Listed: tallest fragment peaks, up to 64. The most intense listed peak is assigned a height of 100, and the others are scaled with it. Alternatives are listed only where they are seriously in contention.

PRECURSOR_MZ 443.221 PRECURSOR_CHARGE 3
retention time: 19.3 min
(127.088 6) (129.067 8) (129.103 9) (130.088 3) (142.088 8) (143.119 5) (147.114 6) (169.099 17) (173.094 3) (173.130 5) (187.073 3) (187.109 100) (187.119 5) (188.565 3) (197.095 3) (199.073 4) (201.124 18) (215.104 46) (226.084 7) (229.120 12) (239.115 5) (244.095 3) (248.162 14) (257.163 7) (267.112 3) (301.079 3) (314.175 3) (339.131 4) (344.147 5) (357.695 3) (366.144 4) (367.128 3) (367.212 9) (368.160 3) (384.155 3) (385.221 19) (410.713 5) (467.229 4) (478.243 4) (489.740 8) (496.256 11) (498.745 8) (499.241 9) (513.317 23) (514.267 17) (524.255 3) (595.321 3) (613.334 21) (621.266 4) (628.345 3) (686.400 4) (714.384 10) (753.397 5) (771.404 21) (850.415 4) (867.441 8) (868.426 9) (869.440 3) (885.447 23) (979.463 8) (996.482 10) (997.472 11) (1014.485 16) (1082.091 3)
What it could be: {"VDVENGTVEHTK": "99%"}
Mods: none | Theoretical neutral mass: 1326.6416 Da | Backbone bonds with an ion: 10 of 11 | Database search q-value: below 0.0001 | Source protein: Protein 4.1 homolog isoform X1 (LOC113494423, A0A7E5VJS5) | Protein's organism: Trichoplusia ni | Residues whose order the peaks leave open: V1-D2
Fragment matches:
187.109,a2
215.104,b2
885.447,y8
613.334,y5
771.404,y7
385.221,y3
201.124,int TV
514.267,y4
1014.485,y9
248.162,y2
229.120,int VE
997.472,y9-NH3
496.256,y4-H2O
714.384,y6
996.482,y9-H2O
129.103,y1-H2O
868.426,y8-NH3
367.212,y3-H2O
499.241,y9-NH3++
867.441,y8-H2O
498.745,y9-H2O++
226.084,int EN-H2O
147.114,y1
239.115,int HT
344.147,int DVE
753.397,y7-H2O
173.130,int TV-CO
467.229,int TVEH
267.112,int EH
130.088,y1-NH3
368.160,int EHT
595.321,y5-H2O
244.095,int EN
314.175,b3
197.095,b2-H2O
357.695,y6++

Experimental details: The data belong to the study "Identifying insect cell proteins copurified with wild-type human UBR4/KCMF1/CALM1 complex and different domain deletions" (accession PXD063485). Species: Trichoplusia ni. Experimental condition: strain: High Five cells; material: purified recombinant human UBR4/KCMF1/CALM1 complex with copurified insect proteins; extract: HisTrap affinity and size-exclusion purification. The protein sample was treated with trypsin for digestion. Spectra were recorded on Orbitrap Exploris 480 using HCD fragmentation.